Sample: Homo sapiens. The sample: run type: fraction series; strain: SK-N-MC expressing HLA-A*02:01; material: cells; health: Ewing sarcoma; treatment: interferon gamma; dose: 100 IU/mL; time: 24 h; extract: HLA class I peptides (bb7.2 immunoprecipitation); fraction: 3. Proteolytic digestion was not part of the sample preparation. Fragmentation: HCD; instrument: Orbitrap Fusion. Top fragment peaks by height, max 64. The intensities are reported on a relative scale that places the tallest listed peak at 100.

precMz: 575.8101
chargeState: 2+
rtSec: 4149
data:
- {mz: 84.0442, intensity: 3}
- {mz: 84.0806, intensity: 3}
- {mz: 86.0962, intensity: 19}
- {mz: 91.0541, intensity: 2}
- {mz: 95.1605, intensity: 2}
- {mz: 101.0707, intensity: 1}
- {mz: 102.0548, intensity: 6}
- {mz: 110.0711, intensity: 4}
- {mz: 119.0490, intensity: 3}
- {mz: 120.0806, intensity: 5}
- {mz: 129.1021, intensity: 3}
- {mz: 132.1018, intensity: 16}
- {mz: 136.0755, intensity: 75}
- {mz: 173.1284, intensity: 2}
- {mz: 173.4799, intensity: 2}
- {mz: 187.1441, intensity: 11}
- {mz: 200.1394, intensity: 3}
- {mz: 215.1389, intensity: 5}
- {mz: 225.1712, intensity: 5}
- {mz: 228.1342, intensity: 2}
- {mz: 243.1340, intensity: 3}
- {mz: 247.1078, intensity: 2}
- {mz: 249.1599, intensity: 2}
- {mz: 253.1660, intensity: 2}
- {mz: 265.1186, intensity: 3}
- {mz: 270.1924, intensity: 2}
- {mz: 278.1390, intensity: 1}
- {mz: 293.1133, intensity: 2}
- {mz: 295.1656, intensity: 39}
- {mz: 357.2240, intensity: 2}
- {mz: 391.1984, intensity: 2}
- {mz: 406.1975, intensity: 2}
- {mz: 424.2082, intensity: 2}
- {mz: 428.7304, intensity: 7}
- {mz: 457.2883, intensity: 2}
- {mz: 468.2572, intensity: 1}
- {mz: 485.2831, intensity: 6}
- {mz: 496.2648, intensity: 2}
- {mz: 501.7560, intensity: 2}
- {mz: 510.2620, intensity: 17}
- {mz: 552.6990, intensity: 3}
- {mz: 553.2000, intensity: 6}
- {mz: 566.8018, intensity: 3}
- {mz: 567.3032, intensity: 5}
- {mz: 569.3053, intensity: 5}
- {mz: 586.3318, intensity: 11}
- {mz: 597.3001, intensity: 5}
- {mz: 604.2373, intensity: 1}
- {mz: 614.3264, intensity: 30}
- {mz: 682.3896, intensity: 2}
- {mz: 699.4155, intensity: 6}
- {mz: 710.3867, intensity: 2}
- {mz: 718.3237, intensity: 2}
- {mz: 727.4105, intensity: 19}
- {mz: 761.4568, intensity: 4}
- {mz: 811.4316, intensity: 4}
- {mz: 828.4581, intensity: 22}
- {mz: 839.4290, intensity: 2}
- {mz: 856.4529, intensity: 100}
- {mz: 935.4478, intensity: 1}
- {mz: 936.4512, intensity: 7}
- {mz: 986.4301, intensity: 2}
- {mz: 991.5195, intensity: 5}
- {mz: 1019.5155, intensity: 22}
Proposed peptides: {"RLSQELEYL": "99%"}
Modifications: none | Explained intensity: 82% | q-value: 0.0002 | Protein's organism: Homo sapiens | Observed mass: 1149.606 Da | Residues the ladder does not order: R1-L2
Annotated peaks:
y1 132.1018
y2 295.1656
y3 424.2082
b2 270.1924
b3 357.2240
b4 485.2831
b5 614.3264
b6 727.4105
b7 856.4529
b7++ 428.7304
b8 1019.5155
b8++ 510.2620
y3-H2O 406.1975
b2-NH3 253.1660
b4-NH3 468.2572
b5-NH3 597.3001
b6-NH3 710.3867
b7-NH3 839.4290
a4 457.2883
a5 586.3318
a6 699.4155
a7 828.4581
a8 991.5195
p-H2O++ 566.8018
EL-CO internal 215.1389
EL internal 243.1340
EY-CO internal 265.1186
EY internal 293.1133
imm E-H2O 84.0442
imm L/I 86.0962
imm Q 101.0707
imm E 102.0548
imm Y 136.0755